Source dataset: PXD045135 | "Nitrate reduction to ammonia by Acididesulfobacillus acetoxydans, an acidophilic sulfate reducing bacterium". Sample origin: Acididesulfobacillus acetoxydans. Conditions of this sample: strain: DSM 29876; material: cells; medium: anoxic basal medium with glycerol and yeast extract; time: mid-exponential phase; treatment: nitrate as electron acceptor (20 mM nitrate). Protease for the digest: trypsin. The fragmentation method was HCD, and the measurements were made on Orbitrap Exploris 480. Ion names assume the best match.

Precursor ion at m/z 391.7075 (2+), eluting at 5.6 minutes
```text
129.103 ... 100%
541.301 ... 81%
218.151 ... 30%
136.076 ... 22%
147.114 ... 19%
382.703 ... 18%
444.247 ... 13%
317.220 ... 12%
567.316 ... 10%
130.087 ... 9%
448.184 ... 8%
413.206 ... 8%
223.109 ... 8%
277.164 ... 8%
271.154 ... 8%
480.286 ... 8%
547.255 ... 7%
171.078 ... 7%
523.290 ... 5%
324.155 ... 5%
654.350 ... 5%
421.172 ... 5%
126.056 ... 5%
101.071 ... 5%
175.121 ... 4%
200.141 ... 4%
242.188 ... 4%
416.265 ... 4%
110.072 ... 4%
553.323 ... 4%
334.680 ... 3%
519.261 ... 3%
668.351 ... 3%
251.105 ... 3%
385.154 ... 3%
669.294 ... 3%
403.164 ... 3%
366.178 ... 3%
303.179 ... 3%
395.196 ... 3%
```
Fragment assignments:
  147.114 y1
  218.151 y2
  317.220 y3
  480.286 y4
  567.316 y5
  654.350 y6
  129.103 y1-H2O
  130.087 y1-NH3
  200.141 y2-H2O
  448.184 b4-H2O
  547.255 b5-H2O
  101.071 a1
  382.703 p-H2O^2
  136.076 imm Y
Peptide: QSSYVAK (confidence 99%)
Mods: none
Formula: C34H55N9O12
Precursor mass error: +4.4 ppm
Order not fixed by the main ion series: none